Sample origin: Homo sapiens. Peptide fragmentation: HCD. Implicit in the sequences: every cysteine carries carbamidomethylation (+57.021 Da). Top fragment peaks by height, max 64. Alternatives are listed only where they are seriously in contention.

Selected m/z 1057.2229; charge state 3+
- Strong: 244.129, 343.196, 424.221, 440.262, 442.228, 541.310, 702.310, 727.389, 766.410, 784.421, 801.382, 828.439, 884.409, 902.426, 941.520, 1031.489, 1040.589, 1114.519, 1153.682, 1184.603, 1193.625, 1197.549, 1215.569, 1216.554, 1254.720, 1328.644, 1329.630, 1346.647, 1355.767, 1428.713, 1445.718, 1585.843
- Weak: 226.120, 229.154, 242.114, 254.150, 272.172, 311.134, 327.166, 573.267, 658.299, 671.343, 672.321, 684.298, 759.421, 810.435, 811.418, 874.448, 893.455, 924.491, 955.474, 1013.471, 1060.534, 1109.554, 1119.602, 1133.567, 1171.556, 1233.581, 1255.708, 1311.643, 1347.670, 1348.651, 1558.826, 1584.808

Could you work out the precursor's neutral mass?
By the relation M = (m/z − 1.00728) × 3, M is 3168.647 Da.

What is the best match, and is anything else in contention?
TLQPGSSIPPYNTEVTETTIVITWTPAPR [99%]

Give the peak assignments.
- y9, 1040.589
- y8, 941.520
- y5, 541.310
- b8, 784.421
- y7, 828.439
- y21++, 1193.625
- y4, 440.262
- y6, 727.389
- b8-H2O, 766.410
- b3, 343.196
- y10, 1153.682
- y11, 1254.720
- y21-H2O++, 1184.603
- y14, 1585.843
- PGSSI internal, 442.228
- y12, 1355.767
- PPYNTE internal, 702.310
- y2, 272.172
- QP internal, 226.120
- y7-NH3, 811.418
- b15, 1584.808
- y7-H2O, 810.435
- y8-NH3, 924.491
- PGS internal, 242.114
- PPYNT internal, 573.267
- b7, 671.343

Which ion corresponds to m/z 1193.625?
m/z 1193.625 is due to y21++, that is, the last 21 residues (PPYNTEVTETTIVITWTPAPR), charge 2+.